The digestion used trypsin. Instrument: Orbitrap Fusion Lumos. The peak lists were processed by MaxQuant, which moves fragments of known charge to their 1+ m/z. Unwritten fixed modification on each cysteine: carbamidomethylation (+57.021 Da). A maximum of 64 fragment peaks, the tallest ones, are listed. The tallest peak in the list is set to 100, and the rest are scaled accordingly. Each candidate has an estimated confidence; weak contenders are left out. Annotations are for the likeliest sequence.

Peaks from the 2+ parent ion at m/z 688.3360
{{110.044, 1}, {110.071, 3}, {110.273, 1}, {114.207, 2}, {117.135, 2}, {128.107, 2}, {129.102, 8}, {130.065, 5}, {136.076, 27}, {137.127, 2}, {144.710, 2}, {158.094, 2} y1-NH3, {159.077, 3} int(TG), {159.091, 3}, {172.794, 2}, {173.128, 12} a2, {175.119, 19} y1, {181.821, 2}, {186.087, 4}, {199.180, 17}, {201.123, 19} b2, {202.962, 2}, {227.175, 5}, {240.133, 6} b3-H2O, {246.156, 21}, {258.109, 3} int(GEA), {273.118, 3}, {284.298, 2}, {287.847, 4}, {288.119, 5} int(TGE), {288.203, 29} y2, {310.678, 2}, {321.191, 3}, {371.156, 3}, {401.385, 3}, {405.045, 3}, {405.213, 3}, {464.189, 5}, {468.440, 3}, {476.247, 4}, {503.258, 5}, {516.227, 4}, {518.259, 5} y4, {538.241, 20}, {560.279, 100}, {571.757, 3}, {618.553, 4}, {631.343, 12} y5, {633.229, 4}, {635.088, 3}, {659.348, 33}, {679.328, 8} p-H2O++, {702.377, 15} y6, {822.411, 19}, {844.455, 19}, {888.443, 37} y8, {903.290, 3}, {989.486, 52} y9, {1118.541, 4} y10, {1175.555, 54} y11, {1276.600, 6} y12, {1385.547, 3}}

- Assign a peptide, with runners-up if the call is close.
  VTGETGEAIDDLR
Estimated confidence: 0.99

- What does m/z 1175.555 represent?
  mz=1175.555; ion=y11; description=the last 11 residues (GETGEAIDDLR), charge 1+